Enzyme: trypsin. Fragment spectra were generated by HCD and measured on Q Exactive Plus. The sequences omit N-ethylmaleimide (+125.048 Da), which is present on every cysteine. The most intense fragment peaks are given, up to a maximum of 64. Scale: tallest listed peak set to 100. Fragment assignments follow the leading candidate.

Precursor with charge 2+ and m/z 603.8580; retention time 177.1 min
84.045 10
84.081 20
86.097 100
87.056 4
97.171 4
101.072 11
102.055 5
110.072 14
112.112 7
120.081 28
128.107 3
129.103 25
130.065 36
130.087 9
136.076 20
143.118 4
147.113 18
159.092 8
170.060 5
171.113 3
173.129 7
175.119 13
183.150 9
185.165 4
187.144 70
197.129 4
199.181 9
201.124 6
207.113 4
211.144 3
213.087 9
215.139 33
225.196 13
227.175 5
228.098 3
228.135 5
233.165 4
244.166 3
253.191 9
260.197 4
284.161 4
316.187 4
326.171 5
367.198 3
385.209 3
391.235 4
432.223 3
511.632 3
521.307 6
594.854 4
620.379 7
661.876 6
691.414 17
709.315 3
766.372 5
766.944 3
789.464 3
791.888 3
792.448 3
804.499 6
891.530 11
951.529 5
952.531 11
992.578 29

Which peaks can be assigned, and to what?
{"147.11": "y1", "260.20": "y2", "521.31": "y4", "620.38": "y5", "691.41": "y6", "804.50": "y7", "891.53": "y8", "992.58": "y9", "215.14": "b2", "316.19": "b3", "129.10": "y1-H2O", "130.09": "y1-NH3", "197.13": "b2-H2O", "385.21": "b4-H2O", "187.14": "a2", "594.85": "p-H2O++", "143.12": "internal-AV-CO", "171.11": "internal-AV", "173.13": "internal-SI-CO", "201.12": "internal-SI", "432.22": "internal-AVNF", "84.08": "imm. K-NH3", "86.10": "imm. L/I", "87.06": "imm. N", "120.08": "imm. F"}

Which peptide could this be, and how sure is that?
1. TLTSIAVNFIK 0.99

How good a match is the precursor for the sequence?
The expected m/z is 603.8583, making the error -0.4 ppm.

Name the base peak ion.
The m/z 86.097 peak is imm. L/I, meaning the immonium ion of leucine or isoleucine.

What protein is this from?
Similar to semaphorin-I (Sema1b, O44253), residues 382 to 392.